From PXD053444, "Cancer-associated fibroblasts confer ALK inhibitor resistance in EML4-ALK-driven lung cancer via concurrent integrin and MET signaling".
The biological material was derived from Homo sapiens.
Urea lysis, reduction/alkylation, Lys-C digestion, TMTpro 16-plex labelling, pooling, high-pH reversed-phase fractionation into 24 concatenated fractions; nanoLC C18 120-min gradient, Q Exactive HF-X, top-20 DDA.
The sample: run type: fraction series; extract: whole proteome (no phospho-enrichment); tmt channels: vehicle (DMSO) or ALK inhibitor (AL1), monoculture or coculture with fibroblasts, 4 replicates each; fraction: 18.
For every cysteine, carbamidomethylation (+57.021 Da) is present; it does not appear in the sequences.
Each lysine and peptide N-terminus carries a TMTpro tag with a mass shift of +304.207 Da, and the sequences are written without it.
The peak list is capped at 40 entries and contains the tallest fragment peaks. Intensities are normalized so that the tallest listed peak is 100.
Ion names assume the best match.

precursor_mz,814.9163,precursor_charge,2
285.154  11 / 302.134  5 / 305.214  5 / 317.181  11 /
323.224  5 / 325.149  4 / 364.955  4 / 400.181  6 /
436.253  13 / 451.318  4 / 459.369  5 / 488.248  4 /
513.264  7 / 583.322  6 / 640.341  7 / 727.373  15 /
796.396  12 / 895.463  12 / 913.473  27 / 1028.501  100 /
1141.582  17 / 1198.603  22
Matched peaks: 317.181 (y3 +LGQ), 488.248 (y5 +GN), 436.253 (b1 +M), 583.322 (b2 +F), 640.341 (b3 +G), 727.373 (b4 +S), 913.473 (b6 +SV), 1028.501 (b7 +D), 1141.582 (b8 +L), 1198.603 (b9 +G), 796.396 (b5-H2O), 895.463 (b6-H2O), 285.154 (int LGN), 302.134 (int SVD), 400.181 (int DLGN), 305.214 (intact tag)
Interpretation: MFGSSVDLGNLGQ
Reliability: secure
Runners-up: -
Modified residues: only the fixed ones | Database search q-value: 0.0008 | Neutral mass: 1627.818 Da | Order taken from the database: S5-V6, L11-Q13